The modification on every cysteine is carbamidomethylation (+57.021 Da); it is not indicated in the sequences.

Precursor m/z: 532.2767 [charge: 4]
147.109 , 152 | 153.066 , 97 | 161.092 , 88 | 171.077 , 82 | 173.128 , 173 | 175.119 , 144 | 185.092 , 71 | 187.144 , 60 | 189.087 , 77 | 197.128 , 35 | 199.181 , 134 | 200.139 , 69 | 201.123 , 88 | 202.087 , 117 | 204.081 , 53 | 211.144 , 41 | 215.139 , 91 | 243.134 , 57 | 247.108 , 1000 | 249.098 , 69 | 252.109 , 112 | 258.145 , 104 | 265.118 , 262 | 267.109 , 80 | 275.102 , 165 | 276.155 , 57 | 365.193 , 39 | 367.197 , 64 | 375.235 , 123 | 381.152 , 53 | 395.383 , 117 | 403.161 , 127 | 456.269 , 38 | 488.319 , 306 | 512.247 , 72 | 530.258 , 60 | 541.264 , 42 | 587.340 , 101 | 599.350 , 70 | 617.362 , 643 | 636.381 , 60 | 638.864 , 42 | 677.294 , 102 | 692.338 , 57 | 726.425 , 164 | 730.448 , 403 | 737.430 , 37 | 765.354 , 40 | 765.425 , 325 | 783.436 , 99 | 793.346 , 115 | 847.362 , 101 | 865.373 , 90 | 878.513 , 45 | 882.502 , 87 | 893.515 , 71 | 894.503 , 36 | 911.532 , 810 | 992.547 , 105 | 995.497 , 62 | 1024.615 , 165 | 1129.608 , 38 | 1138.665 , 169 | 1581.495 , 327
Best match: EYQTSLEHNLPARPTLEK (strong)
PTMs: none
Matched intensity: 25%
Bond coverage: 5 of 17
Precursor neutral mass: 2125.078 Da
Order not shown by the fragments: E1-H8, P11-R13, P14-L16, E17-K18
Matched peaks: y8 at 911.532; a2 at 265.118; y10 at 1138.665; b2-H2O at 275.102; y9 at 1024.615; b3-H2O at 403.161; y2-H2O at 258.145; y5 at 587.340; y8-H2O at 893.515; int PARPTL at 636.381; y2 at 276.155; int EHN at 381.152; int HNL at 365.193; y8 2+ at 456.269; y8-NH3 at 894.503

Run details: The sample was sourced from Schistosoma mansoni. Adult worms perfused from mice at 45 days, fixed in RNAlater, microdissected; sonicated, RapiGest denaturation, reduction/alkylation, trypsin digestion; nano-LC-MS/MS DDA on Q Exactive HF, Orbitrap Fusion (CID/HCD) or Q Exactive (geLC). The sample: material: esophageal fragment; time: adult, 45 days after mouse infection. For digestion, trypsin was used.